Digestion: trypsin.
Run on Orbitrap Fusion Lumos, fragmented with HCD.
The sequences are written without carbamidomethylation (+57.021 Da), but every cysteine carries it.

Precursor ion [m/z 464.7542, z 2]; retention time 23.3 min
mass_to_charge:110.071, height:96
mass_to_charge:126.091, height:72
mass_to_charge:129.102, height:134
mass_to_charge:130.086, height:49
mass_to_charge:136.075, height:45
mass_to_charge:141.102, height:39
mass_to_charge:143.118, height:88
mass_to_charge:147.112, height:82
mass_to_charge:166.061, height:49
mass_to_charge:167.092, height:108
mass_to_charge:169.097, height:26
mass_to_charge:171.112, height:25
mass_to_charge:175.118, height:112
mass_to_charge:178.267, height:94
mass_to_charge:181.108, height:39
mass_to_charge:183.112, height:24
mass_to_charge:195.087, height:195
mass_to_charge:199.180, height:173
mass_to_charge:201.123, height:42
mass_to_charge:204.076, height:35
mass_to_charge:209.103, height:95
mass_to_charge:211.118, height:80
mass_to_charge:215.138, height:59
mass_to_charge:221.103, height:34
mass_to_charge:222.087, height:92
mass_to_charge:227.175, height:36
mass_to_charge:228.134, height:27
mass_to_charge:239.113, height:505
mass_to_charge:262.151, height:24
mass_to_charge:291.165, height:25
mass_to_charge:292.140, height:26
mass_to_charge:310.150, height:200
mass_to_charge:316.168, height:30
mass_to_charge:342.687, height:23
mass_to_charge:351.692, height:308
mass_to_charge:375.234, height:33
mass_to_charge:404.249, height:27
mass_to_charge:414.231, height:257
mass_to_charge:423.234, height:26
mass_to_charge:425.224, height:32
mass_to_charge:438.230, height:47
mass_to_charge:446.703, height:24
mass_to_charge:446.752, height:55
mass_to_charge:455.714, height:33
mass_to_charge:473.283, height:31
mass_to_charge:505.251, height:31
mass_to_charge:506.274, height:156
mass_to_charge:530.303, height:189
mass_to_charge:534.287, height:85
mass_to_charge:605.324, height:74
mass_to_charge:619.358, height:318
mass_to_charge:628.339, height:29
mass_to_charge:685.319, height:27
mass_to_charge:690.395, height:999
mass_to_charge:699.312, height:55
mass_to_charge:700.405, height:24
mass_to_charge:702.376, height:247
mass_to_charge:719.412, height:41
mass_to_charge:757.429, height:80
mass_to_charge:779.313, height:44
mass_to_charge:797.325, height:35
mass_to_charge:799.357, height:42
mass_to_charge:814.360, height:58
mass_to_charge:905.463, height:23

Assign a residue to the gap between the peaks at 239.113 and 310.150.
The two peaks differ by 71.037; this matches alanine (A), residue mass 71.037.

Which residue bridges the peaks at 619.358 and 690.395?
A difference of 71.037 is observed; it matches alanine (A), residue mass 71.037.

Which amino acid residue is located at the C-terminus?
R, that is, arginine.

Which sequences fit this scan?
- THAIMISR, 0.99

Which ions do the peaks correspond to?
m/z 110.071: H immonium
m/z 175.118: y1
m/z 181.108: HA-CO internal
m/z 183.112: IS-H2O internal
m/z 201.123: IS internal
m/z 209.103: HA internal
m/z 211.118: a2
m/z 221.103: b2-H2O
m/z 239.113: b2
m/z 262.151: y2
m/z 292.140: b3-H2O
m/z 310.150: b3
m/z 316.168: AIM internal
m/z 375.234: y3
m/z 414.231: y7²⁺
m/z 423.234: b4
m/z 506.274: y4
m/z 619.358: y5
m/z 690.395: y6

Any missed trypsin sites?
Missed sites: 0.

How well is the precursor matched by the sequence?
That is an error of -2.3 ppm, since the calculated m/z is 464.7553.

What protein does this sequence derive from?
Secernin 1 (A0A096MSI2, Papio anubis), residues 131 to 138 (other genes whose proteins hold it: 2).